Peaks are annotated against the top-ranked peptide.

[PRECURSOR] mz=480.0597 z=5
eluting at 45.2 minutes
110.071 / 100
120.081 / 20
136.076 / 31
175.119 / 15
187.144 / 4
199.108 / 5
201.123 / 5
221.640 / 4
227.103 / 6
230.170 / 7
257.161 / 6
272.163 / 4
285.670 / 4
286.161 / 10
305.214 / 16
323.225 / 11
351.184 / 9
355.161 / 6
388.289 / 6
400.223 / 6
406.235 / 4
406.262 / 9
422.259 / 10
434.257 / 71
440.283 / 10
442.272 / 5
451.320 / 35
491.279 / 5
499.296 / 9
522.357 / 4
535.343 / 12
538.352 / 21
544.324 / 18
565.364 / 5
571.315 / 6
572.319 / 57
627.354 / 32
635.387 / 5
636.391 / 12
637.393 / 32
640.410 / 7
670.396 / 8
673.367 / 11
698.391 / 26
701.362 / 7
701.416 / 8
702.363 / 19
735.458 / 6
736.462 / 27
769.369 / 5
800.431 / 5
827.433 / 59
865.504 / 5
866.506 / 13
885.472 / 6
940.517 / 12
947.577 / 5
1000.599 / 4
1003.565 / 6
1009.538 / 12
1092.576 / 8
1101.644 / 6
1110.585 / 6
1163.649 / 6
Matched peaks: 451.320 -> y1 +K[TMTpro]; 538.352 -> y2 +S; 701.416 -> y3 +Y; 885.472 -> y13^2; 442.272 -> b1 +[TMTpro]-H; 221.640 -> b1^2; 499.296 -> b2 +G; 285.670 -> b3^2 +A; 627.354 -> b4 +G; 698.391 -> b5 +A; 827.433 -> b6 +E; 940.517 -> b7 +I; 406.235 -> y4-H2O^2; 1009.538 -> b8-H2O; 1110.585 -> b9-H2O; 670.396 -> a5; 199.108 -> int PE-CO; 201.123 -> int IS; 227.103 -> int PE; 355.161 -> int PEQ; 110.071 -> Imm-H; 136.076 -> Imm-Y; 305.214 -> intact tag
Assignment: [TMTpro]-HGAGAEISTVNPEQYSK[TMTpro]
Reliability: high, 99%
Modified residues: a TMTpro tag on the N-terminus and a TMTpro tag on K17 | Molecular formula: C92[13C]14H168N24[15N]4O34 | Theoretical neutral mass: 2395.2629 Da | Precursor error: -0.3 ppm | Matched intensity: 46% | Observed mass: 2395.262 Da | Order not shown by the fragments: S8-Q14

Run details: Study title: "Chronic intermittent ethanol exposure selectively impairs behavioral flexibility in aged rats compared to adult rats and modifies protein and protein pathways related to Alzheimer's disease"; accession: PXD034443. The sample was taken from Rattus norvegicus. Proteins were digested with trypsin. Measurements were performed with Q Exactive HF as the instrument.